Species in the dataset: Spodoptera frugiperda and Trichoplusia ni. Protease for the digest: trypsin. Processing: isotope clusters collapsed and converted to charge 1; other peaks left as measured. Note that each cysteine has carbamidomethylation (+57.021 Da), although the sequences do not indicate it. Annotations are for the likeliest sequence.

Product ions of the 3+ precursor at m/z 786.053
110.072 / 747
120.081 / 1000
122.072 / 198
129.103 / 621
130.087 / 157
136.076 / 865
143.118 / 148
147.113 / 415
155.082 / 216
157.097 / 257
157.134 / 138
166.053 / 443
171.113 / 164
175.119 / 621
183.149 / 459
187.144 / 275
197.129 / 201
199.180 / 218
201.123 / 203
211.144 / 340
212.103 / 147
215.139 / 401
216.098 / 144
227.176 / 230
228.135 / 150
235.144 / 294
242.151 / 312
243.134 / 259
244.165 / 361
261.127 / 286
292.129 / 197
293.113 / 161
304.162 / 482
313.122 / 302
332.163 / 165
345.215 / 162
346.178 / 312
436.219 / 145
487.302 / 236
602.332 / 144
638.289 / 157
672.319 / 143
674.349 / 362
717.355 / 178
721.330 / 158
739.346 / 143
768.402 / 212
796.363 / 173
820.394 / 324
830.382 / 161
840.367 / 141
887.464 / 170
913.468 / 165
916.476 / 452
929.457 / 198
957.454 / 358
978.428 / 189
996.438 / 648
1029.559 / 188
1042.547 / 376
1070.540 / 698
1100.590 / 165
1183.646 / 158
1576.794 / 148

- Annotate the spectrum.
  y1 +K at 147.113, y2 +P at 244.165, y3 +T at 345.215, y6 +SQN at 674.349, y8 +EL at 916.476, y9 +L at 1029.559, y10 +A at 1100.590, b6 at 638.289, b7 +T at 739.346, b9 +QE at 996.438, y1-18 at 129.103, y1-17 at 130.087, b7-18 at 721.330, b9-18 at 978.428, a2 at 216.098, IM(+15.99)A internal at 332.163, imm. H at 110.072

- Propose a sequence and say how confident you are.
  ENHSGLTQEIM(+15.99)ALELSQNTPK
Est. probability: 99%
Next best: none found

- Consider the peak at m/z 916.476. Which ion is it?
  The signal at m/z 916.476 is annotated y8: the last 8 residues (ELSQNTPK), charge 1+.